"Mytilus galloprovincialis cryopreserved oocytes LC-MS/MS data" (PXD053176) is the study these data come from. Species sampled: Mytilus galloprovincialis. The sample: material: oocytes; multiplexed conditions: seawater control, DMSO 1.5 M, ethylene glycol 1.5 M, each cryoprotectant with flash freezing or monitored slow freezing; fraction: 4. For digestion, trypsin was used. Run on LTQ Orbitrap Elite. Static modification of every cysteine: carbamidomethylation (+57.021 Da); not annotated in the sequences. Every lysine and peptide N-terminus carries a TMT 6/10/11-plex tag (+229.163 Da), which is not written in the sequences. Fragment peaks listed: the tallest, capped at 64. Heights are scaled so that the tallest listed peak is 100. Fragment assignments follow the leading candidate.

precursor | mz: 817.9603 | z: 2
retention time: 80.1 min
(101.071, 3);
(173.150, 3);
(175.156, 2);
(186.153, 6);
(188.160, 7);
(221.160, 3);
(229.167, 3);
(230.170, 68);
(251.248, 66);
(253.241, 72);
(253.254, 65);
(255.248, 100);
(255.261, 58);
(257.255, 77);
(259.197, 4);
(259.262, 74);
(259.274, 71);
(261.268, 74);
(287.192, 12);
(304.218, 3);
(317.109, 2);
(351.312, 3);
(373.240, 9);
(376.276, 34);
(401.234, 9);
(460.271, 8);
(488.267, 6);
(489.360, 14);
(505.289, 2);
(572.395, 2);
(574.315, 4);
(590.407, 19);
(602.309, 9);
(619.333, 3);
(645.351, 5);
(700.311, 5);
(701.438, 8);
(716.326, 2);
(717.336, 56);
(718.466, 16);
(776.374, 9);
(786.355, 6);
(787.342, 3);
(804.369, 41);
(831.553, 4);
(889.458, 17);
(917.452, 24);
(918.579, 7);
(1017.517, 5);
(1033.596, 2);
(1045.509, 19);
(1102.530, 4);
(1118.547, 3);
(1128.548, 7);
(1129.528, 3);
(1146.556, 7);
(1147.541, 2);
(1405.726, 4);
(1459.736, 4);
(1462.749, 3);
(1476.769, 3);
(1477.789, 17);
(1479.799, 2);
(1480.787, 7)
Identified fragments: 376.276 is y1 +K, 489.360 is y2 +I, 590.407 is y3 +T, 718.466 is y4 +Q, 831.553 is y5 +I, 918.579 is y6 +S, 287.192 is b1 +G, 401.234 is b2 +N, 488.267 is b3 +S, 602.309 is b4 +N, 717.336 is b5 +D, 804.369 is b6 +S, 917.452 is b7 +I, 1045.509 is b8 +Q, 1146.556 is b9 +T, 572.395 is y3-H2O, 701.438 is y4-NH3, 700.311 is b5-NH3, 786.355 is b6-H2O, 787.342 is b6-NH3, 1128.548 is b9-H2O, 1129.528 is b9-NH3, 259.197 is a1, 373.240 is a2, 460.271 is a3, 574.315 is a4, 776.374 is a6, 889.458 is a7, 1017.517 is a8, 317.109 is int SND, 101.071 is imm Q, 230.170 is whole tag
First choice: GNSNDSIQTIK
Posterior probability: 0.99
Other contenders: none found
Mods: only the fixed ones
Theoretical neutral mass: 1633.9041 Da
Taxon: Mytilus galloprovincialis
Order taken from the database: none